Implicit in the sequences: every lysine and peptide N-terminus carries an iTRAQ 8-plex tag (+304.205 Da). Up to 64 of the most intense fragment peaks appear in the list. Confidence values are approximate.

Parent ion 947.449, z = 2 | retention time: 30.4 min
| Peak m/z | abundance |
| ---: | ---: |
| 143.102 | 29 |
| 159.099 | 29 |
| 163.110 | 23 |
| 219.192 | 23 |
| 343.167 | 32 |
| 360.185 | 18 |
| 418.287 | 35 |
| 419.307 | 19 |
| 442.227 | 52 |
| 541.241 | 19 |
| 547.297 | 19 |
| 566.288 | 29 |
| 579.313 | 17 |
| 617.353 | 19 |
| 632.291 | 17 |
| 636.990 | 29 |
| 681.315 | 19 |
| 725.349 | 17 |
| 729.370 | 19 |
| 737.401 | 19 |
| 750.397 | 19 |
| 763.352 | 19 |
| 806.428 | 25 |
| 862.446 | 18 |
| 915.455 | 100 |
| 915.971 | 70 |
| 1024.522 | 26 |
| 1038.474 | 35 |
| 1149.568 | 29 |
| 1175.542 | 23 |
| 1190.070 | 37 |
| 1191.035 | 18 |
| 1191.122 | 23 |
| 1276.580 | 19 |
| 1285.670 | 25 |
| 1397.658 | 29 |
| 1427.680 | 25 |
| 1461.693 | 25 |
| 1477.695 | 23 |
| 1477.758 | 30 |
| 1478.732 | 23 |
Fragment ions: 566.29 y4; 1397.66 y12-CH4SO; 1461.69 y12; 806.43 b5; 1175.54 y9; 681.32 y5; 1276.58 y10
Top hit: QNATSFLM[+15.9949]DDIYR
Estimated confidence: 0.90
Next best: nothing close
Mods: oxidation on M8 | Formula: C75[13C]7H128N21[15N]O27S | Calculated monoisotopic mass: 1892.9245 Da | Explained intensity: 15% | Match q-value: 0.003 | Taxon: Arachis hypogaea | Precursor neutral mass: 1892.883 Da

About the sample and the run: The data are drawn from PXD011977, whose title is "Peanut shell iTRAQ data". The sample was sourced from Arachis hypogaea. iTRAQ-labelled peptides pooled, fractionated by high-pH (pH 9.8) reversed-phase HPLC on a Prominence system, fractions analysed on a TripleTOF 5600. The sample: run type: fraction series; material: shell; extract: high-pH reversed-phase peptide fraction; itraq channels: mixed treatment conditions. The proteins underwent trypsin digestion. These spectra were measured on TripleTOF 5600.